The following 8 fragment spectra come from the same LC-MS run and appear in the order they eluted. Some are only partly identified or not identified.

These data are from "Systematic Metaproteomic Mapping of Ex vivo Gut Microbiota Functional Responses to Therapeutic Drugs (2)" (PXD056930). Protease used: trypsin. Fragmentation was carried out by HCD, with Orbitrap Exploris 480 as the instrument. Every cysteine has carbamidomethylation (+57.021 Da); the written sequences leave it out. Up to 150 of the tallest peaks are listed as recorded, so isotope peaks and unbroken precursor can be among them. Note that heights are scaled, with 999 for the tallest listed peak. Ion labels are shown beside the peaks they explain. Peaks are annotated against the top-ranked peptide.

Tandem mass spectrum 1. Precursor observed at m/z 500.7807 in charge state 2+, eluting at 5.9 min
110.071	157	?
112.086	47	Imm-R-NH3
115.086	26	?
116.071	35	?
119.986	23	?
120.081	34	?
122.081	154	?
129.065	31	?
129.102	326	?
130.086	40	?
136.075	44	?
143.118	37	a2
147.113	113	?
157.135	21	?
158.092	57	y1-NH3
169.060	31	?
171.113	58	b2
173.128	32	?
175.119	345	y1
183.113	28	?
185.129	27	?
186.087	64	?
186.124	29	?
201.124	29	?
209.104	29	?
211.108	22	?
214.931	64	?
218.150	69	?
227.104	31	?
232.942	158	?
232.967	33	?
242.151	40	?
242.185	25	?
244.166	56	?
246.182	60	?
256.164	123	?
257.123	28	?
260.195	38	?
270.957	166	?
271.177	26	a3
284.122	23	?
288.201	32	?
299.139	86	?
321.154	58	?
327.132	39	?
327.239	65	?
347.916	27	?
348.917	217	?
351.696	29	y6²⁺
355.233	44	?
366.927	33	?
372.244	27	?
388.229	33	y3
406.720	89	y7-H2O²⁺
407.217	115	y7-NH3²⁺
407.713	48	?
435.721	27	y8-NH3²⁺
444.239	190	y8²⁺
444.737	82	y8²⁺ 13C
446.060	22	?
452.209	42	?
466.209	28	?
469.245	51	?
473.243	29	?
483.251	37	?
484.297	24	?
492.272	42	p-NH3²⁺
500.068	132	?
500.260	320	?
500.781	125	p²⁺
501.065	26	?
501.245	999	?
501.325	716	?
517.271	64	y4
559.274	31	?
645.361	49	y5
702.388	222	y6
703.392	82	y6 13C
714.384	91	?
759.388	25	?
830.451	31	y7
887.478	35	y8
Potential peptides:
1) LGQGKENVR | very high, 98%
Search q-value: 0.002

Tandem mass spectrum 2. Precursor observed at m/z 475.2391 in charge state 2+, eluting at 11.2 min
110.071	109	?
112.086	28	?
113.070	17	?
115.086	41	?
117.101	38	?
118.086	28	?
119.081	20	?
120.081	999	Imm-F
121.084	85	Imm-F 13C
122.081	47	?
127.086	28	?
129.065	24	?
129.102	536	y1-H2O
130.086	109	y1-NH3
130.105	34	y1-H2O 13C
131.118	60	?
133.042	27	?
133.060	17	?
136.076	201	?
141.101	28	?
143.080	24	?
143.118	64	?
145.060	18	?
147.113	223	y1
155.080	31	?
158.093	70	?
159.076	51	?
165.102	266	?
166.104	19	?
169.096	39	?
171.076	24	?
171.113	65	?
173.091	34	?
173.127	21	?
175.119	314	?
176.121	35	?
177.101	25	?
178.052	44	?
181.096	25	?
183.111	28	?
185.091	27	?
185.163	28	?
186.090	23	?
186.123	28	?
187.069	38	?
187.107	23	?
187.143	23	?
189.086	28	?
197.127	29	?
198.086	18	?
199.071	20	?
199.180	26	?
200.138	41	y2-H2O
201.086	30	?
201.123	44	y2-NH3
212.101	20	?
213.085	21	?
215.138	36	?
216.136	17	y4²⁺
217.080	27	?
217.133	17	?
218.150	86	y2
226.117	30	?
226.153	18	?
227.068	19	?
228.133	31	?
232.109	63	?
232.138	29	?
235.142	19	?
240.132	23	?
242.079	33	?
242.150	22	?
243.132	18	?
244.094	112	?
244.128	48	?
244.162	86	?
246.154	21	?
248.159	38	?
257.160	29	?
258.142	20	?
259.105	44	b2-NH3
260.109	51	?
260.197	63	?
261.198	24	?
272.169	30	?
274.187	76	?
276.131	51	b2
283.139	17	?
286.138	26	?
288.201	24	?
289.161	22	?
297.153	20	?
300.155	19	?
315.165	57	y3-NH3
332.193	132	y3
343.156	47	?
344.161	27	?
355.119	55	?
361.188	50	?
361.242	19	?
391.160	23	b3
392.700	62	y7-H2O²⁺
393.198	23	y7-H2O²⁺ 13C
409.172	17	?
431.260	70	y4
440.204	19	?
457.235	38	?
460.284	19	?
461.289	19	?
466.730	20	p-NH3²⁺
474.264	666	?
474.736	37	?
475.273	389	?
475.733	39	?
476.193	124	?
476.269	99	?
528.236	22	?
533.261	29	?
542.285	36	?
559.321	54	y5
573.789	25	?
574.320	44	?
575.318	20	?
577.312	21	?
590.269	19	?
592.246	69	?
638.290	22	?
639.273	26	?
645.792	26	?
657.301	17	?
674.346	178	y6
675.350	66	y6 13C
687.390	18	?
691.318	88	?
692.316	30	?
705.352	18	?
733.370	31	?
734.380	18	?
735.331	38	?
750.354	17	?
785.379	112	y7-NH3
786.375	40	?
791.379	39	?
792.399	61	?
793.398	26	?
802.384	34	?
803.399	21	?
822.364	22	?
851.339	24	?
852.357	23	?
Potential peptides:
1) FQDQVNAK | high, 95%
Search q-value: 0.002

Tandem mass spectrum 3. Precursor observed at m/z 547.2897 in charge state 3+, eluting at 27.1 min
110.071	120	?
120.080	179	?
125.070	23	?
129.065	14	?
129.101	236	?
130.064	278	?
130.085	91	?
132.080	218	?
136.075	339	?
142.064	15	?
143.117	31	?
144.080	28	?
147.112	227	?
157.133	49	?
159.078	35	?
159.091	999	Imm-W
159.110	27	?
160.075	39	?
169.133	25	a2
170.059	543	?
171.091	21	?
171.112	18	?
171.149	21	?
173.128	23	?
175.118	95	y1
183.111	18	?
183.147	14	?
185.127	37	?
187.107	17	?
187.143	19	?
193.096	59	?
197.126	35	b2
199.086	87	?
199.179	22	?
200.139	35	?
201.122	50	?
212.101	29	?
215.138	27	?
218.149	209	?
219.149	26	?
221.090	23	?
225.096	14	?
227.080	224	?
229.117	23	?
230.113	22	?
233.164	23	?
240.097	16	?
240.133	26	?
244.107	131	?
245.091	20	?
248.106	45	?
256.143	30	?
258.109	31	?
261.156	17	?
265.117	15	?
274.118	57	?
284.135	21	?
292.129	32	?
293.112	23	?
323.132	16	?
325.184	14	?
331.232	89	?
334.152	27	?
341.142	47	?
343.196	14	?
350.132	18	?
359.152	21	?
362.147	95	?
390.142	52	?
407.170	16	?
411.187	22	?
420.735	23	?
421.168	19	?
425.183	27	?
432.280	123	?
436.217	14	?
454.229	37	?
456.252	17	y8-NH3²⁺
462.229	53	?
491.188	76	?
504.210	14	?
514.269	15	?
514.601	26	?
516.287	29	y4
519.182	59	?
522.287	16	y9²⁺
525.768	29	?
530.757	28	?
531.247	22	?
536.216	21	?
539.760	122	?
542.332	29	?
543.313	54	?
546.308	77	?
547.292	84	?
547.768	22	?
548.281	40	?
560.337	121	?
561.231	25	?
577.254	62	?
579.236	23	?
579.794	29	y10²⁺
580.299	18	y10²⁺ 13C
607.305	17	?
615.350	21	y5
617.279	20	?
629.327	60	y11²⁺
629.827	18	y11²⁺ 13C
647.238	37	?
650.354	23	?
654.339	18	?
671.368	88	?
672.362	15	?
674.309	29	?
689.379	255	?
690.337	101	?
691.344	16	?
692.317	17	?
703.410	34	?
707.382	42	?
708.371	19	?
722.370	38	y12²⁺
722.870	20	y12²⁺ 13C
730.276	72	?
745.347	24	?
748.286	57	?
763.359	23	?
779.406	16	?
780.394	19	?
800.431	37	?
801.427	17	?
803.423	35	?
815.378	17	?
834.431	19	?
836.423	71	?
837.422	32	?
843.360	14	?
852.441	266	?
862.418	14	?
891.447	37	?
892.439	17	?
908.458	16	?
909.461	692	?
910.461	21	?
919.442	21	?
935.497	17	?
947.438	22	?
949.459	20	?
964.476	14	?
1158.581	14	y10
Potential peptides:
1) VPWVDDQGKVQVNR | low, 55%
Probable co-eluting peptide: WGYEQTLAK/2 at m/z 548.28, with y1 147.112, y2 218.149, b2 244.107, y3 331.232, b3 407.170, y4 432.280, y5 560.337, y6 689.379, y7 852.441, y8 909.461

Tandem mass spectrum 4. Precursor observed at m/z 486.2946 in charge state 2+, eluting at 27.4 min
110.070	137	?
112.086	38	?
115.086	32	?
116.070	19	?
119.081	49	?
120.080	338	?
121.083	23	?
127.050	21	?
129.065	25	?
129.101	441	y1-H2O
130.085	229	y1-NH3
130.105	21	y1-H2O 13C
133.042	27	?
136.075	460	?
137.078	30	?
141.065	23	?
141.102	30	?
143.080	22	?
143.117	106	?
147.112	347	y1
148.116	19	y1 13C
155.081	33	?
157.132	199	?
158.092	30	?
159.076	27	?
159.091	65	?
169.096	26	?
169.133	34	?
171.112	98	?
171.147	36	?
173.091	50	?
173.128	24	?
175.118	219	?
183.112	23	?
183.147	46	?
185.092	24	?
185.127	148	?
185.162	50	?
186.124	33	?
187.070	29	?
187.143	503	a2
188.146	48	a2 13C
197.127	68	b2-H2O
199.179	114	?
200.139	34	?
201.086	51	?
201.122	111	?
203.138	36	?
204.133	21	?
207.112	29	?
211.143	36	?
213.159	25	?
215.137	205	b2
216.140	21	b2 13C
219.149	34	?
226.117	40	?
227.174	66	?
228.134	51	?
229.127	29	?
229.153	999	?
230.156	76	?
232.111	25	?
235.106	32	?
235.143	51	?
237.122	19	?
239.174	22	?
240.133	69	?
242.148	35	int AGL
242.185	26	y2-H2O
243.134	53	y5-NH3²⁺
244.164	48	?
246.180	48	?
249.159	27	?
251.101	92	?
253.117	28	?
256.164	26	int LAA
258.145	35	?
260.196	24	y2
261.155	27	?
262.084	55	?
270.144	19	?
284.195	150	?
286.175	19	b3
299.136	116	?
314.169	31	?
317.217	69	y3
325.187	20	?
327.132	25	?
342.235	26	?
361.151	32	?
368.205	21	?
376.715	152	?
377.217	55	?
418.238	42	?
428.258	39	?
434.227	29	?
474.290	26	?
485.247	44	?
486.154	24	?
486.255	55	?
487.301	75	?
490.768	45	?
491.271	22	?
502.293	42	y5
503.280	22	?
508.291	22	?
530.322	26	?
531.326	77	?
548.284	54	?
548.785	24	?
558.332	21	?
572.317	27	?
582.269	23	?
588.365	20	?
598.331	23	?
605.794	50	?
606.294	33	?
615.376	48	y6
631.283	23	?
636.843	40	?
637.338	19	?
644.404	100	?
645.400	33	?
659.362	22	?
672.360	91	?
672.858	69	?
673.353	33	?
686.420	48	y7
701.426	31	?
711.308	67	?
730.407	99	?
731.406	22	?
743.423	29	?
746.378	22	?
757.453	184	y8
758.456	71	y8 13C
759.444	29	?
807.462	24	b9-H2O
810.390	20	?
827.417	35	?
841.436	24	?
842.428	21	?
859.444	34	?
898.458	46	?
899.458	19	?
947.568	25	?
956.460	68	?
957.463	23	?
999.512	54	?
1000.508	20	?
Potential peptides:
1) TLAALNAGLK | high, 90%
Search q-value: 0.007

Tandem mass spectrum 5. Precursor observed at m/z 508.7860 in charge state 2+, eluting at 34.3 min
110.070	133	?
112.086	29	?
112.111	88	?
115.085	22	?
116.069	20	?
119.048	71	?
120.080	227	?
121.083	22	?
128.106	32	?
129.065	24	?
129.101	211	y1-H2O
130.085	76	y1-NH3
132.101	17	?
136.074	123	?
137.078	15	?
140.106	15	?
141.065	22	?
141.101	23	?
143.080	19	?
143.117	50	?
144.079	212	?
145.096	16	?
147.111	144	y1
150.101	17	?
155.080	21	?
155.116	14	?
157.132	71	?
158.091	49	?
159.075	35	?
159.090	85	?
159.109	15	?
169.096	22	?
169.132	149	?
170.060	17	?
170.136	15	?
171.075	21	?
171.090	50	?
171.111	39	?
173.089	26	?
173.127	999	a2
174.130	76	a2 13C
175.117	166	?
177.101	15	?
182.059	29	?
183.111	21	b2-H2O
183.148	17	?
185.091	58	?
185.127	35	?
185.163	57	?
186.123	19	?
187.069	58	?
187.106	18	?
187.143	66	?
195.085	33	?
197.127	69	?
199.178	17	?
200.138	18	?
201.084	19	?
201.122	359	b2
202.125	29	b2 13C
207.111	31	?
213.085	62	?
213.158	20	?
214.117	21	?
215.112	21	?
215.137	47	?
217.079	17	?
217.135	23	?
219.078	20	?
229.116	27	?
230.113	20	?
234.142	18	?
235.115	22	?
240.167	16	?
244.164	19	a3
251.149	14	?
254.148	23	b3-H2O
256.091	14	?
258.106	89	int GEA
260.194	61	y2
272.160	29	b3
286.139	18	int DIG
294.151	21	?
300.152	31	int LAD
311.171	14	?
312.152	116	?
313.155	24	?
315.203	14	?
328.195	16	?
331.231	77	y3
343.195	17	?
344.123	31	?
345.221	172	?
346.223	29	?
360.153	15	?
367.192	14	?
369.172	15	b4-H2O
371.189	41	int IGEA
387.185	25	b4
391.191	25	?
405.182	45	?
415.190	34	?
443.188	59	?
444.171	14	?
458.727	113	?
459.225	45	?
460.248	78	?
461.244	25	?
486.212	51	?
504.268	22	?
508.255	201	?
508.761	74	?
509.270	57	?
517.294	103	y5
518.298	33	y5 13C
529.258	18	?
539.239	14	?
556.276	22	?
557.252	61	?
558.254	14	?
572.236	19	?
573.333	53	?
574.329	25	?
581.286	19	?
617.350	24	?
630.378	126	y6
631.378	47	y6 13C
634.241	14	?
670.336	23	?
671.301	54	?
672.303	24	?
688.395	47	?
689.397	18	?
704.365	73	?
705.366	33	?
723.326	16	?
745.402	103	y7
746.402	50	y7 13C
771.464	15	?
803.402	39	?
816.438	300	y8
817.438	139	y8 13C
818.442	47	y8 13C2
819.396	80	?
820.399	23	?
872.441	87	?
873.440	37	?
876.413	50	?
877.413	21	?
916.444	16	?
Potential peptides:
1) SLADIGEALK | high, 95%
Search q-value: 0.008

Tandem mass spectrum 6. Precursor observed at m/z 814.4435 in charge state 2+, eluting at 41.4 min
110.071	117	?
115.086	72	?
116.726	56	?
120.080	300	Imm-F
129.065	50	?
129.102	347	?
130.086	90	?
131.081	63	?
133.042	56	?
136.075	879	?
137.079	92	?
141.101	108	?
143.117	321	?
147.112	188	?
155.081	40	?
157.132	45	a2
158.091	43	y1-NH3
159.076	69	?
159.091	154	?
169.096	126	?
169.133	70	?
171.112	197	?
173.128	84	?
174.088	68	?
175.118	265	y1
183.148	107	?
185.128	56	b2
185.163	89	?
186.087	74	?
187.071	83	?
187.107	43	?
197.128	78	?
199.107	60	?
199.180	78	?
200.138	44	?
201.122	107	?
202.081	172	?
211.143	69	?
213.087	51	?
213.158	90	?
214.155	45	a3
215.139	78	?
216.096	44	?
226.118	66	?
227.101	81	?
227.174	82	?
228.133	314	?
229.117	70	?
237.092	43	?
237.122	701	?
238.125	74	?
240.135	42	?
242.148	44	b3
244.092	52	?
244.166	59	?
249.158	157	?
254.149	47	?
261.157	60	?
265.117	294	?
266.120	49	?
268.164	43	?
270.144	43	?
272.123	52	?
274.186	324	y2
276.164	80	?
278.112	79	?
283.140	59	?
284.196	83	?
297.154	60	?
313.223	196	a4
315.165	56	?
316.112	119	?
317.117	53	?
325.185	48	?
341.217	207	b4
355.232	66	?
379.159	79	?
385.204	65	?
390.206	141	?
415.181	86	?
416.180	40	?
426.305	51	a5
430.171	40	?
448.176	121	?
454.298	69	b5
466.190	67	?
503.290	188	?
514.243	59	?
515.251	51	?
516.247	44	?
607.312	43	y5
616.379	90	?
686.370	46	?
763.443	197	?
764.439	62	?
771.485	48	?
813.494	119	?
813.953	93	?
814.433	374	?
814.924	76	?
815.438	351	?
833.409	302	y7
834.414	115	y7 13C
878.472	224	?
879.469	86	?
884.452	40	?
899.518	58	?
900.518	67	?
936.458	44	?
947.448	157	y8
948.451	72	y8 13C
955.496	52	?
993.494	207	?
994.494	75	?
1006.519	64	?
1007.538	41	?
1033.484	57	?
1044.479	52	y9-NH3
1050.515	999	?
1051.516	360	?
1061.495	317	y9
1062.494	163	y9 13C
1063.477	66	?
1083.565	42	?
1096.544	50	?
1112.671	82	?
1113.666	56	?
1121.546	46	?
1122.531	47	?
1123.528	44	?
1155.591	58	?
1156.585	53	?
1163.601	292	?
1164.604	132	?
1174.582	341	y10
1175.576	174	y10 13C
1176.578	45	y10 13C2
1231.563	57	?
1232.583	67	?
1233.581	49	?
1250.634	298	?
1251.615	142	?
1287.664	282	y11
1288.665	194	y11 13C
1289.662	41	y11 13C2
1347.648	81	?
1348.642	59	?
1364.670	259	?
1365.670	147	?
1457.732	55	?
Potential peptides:
1) AIGVIINNPEFADVR | very high, 99%
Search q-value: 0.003

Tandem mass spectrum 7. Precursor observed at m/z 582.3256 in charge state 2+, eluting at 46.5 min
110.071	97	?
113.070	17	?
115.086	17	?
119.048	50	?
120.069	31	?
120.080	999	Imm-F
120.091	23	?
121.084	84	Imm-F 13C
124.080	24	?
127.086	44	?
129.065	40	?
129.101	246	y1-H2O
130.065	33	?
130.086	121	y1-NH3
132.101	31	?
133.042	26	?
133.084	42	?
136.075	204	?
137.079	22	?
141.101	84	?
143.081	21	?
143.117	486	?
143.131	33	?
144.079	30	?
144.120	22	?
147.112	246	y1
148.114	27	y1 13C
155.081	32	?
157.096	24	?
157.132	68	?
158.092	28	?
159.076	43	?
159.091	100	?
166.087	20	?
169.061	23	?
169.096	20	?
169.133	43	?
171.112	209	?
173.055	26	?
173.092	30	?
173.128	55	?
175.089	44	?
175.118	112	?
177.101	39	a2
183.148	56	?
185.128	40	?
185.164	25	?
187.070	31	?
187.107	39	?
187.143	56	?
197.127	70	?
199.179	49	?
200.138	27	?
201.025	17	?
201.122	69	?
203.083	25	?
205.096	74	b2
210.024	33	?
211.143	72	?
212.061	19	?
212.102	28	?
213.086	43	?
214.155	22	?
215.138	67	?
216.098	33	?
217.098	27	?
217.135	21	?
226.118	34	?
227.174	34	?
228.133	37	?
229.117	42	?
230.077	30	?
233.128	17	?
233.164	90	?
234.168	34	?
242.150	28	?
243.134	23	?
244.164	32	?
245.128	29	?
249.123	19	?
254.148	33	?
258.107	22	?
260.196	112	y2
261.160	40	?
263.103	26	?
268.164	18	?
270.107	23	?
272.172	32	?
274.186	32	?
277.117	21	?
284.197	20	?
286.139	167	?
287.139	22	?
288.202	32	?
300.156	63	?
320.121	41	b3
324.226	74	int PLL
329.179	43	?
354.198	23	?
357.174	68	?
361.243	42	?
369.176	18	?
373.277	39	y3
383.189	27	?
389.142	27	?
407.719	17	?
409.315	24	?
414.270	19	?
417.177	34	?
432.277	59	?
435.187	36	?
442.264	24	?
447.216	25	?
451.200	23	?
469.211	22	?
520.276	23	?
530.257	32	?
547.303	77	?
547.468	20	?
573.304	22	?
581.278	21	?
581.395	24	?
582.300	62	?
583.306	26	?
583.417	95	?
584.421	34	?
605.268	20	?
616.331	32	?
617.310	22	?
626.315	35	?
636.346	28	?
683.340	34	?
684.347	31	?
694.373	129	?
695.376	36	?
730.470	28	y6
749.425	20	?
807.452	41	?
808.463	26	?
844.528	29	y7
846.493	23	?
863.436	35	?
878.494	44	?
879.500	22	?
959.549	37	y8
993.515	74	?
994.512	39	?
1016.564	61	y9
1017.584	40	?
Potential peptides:
1) FGDNFPLLIK | moderate, 70%

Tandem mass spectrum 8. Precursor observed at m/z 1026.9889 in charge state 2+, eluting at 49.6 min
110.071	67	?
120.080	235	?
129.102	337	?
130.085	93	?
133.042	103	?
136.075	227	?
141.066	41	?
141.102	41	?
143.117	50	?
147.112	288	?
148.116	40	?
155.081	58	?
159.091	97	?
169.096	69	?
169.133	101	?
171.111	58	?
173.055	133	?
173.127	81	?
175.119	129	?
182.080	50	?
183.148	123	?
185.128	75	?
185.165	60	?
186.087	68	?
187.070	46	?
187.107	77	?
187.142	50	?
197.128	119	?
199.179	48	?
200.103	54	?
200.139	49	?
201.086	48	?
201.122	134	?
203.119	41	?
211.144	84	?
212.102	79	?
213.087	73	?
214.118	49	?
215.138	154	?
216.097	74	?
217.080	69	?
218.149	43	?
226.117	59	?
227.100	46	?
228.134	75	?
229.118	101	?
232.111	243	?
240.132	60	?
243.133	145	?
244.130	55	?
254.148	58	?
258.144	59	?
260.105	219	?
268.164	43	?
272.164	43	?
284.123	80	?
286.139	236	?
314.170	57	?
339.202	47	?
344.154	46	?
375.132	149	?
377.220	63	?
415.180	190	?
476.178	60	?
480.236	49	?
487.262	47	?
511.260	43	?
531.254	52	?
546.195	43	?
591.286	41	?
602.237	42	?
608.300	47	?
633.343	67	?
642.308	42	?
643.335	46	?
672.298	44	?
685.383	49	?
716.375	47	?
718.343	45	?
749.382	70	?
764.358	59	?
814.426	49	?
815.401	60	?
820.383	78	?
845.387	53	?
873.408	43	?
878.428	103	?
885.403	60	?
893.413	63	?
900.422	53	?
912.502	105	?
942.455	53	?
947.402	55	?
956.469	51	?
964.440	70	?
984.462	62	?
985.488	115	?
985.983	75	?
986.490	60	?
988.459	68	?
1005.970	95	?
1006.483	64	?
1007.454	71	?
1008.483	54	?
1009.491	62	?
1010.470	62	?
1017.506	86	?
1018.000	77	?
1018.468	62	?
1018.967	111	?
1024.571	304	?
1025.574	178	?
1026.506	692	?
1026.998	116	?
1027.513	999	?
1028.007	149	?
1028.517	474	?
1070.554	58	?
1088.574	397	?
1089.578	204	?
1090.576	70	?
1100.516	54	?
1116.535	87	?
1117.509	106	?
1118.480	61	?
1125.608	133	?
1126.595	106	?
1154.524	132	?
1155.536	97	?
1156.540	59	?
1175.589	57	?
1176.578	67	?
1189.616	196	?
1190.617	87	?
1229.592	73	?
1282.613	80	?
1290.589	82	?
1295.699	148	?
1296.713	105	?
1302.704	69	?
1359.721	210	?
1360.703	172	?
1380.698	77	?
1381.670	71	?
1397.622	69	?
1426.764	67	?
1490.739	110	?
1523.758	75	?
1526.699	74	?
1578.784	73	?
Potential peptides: not identified